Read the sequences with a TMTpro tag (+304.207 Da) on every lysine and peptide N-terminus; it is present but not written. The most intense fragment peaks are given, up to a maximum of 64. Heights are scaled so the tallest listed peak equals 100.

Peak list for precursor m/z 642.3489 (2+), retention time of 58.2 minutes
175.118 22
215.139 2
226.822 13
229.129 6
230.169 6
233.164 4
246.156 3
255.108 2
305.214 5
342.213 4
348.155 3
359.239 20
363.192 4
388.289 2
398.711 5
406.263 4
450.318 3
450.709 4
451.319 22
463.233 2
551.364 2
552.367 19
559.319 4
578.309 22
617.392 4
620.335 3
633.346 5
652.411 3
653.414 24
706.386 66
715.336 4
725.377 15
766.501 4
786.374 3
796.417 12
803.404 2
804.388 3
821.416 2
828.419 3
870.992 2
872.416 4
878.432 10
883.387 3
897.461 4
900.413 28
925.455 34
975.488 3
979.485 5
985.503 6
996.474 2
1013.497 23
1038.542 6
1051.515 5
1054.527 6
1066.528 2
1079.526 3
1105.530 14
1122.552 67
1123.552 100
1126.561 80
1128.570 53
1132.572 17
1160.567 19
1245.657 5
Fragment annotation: 175.118: y1, 229.129: y2-NH3, 246.156: y2, 305.214: cleaved tag, 342.213: y3-NH3, 348.155: internal FAE, 359.239: y3, 406.263: b1, 559.319: y5, 578.309: b3, 633.346: p-H2O^2+, 706.386: y6, 725.377: b4, 796.417: b5, 803.404: y7-H2O, 804.388: y7-NH3, 821.416: y7, 878.432: y8, 897.461: a6, 925.455: b6, 1038.542: b7
Peptide candidates:
* TGDFAELAR 0.99
Mass error: -0.7 ppm; Protein match: peptidylprolyl isomerase (ppiC, Q6MRQ6); Organism: Bdellovibrio bacteriovorus; Precursor neutral mass: 1282.683 Da; Residues whose order the peaks leave open: none

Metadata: Sampled organism(s): Bdellovibrio bacteriovorus HD100. Recorded for this sample: strain: HD100 and K-12 MG1655; material: cell pellet; genotype: wild type; medium: Ca/HEPES buffer. The peptides result from digestion with trypsin. Instrument = Orbitrap Fusion Lumos.